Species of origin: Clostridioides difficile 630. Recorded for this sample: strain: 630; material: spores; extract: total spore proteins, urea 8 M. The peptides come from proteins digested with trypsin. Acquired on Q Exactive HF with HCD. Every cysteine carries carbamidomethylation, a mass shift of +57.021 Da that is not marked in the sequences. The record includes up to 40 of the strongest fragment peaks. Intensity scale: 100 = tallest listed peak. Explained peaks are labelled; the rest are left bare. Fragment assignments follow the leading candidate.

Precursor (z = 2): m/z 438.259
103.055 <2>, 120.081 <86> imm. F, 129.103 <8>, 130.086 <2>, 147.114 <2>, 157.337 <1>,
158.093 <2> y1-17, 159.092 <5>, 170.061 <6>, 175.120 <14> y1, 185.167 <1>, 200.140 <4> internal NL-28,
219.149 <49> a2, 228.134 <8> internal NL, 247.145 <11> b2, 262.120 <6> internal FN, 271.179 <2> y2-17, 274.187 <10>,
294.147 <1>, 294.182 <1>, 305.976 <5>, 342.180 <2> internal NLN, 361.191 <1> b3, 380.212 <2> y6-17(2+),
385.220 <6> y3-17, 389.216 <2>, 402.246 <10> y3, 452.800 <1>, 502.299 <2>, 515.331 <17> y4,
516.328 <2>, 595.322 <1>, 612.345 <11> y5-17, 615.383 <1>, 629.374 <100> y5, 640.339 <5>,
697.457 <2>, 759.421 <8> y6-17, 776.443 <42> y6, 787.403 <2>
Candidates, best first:
* VFNLNIR (prob. 0.99)
Modified residues: none | Monoisotopic mass: 874.5025 Da | Intensity explained: 86% | Bonds covered: 5 of 6 | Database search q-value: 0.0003 | Organism: Clostridioides difficile | Order taken from the database: N5-I6